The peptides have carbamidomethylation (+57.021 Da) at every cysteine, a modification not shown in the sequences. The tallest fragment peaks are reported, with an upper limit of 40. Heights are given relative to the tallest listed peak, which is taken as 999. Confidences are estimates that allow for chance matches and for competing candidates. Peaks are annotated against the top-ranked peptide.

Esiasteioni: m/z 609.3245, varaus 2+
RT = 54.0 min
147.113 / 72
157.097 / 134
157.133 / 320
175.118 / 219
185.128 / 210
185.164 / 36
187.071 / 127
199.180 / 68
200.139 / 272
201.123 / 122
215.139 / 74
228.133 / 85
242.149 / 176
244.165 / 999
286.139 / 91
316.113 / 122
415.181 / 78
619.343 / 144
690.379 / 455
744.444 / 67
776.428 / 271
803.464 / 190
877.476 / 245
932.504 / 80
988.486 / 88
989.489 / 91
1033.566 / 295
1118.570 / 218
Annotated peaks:
mz,ion
147.113,y1
244.165,y2
619.343,y5
690.379,y6
803.464,y7
932.504,y8
1118.570,y10
157.097,b2
286.139,b3
415.181,b4
157.133,int IA-CO
185.128,int IA
187.071,int GE
316.113,int GEE
Possible identities: {"VGEEIALFDPK": "near certain"}
PTMs: none
Precursor error: +0.4 ppm
Intensity explained: 61%
Backbone bonds with an ion: 8 of 10
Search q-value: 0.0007
Precursor neutral mass: 1216.634 Da
Stretches of unproven order: L7-D9

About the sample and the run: For digestion, trypsin was used. The spectra were recorded on Q Exactive HF.